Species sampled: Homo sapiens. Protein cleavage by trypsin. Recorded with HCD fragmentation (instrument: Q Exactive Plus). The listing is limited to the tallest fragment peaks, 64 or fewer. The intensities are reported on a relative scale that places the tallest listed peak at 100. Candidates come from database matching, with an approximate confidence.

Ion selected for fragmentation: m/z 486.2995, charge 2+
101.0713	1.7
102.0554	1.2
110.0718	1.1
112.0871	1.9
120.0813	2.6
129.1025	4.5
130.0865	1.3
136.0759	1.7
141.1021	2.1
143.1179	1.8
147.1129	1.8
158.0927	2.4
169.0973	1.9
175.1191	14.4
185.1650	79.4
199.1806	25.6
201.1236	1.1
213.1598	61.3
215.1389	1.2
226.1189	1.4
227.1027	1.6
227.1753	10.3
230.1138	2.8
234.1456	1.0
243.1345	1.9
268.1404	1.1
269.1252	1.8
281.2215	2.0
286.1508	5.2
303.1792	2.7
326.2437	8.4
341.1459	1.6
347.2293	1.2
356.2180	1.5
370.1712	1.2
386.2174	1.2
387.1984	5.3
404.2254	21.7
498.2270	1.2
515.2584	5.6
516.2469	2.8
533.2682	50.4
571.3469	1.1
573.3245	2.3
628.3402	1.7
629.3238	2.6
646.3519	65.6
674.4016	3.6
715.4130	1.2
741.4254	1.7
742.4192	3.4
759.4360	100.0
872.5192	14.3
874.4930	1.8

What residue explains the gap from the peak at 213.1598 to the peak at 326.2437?
For a gap of 113.0839, the match is leucine or isoleucine (L/I), with residue mass 113.0841.

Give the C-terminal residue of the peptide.
Arginine (R).

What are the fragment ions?
101.0713 immonium Q | 102.0554 immonium E | 112.0871 immonium R-NH3 | 158.0927 y1-NH3 | 175.1191 y1 | 185.1650 a2 | 199.1806 int LL-CO | 213.1598 b2 | 215.1389 int IE-CO | 227.1753 int LL | 230.1138 int TQ | 243.1345 int IE | 286.1508 y2-NH3 | 303.1792 y2 | 326.2437 b3 | 356.2180 int LIE | 386.2174 y3-H2O | 387.1984 y3-NH3 | 404.2254 y3 | 515.2584 y4-H2O | 516.2469 y4-NH3 | 533.2682 y4 | 628.3402 y5-H2O | 629.3238 y5-NH3 | 646.3519 y5 | 741.4254 y6-H2O | 759.4360 y6 | 872.5192 y7

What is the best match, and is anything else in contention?
VLLIETQR
Posterior probability: 0.99

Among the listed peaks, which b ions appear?
b2 and b3.

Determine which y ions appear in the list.
y1, y2, y3, y4, y5, y6 and y7.

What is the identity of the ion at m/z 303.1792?
mz=303.1792; ion=y2; description=the last 2 residues (QR), charge 1+

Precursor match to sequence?
That is an error of +3.4 ppm, since the calculated m/z is 486.2978.